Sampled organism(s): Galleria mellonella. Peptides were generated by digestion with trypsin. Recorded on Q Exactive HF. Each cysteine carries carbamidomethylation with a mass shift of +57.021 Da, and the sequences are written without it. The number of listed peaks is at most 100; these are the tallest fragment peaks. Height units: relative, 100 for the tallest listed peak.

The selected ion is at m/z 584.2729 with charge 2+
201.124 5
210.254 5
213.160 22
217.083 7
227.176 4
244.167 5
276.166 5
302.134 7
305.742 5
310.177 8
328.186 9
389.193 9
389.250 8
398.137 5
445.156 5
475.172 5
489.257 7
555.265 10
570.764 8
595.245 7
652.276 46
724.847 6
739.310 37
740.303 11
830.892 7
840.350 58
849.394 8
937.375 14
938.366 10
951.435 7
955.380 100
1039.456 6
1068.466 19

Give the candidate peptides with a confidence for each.
VLDTSGSMSDR (99%)

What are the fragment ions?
[(955.380, "y9"), (840.350, "y8"), (652.276, "y6"), (739.310, "y7"), (213.160, "b2"), (1068.466, "y10"), (937.375, "y9-H2O"), (938.366, "y9-NH3"), (328.186, "b3"), (310.177, "b3-H2O"), (595.245, "y5"), (217.083, "int. DT")]

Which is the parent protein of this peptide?
Inter-alpha-trypsin inhibitor heavy chain H4-like isoform X1 (LOC113522488, A0A6J3CFW0), residues 342 to 352.